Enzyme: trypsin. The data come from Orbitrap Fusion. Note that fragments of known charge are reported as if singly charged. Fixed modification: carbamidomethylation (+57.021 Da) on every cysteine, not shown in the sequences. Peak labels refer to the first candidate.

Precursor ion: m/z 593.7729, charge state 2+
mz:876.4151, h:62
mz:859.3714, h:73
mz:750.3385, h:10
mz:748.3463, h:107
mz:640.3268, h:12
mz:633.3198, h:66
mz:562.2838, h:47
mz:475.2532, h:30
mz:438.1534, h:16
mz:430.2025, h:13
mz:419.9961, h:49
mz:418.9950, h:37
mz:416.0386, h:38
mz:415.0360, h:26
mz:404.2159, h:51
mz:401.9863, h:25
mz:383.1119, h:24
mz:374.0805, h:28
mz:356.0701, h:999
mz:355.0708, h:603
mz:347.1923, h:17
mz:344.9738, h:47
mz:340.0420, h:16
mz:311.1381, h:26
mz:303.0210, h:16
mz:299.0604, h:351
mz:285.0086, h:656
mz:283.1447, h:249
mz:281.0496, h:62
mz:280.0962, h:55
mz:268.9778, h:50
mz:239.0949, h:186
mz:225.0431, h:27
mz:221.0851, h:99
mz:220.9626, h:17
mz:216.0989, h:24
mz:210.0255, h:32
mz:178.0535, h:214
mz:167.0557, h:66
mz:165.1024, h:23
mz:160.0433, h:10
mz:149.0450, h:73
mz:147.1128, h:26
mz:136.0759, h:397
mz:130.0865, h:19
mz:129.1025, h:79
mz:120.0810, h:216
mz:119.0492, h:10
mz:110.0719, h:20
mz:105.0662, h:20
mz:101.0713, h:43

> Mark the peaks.
136.0759 is imm Y; 283.1447 is a(2); 120.0810 is imm F; 748.3463 is y(8); 129.1025 is y(1)-18; 859.3714 is y(9)-17; 633.3198 is y(7); 404.2159 is y(4); 562.2838 is y(6); 101.0713 is imm Q; 475.2532 is y(5); 147.1128 is y(1); 311.1381 is b(2); 216.0989 is internal SAG; 130.0865 is y(1)-17; 347.1923 is y(3)

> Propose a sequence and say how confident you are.
  YFQDASAGAEK - 99%

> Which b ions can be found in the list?
b2.

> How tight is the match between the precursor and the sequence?
The theoretical m/z is 593.7724, which gives an error of +0.9 ppm.

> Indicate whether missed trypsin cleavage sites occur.
Missed cleavages: none.

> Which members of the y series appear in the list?
y1, y3, y4, y5, y6, y7 and y8.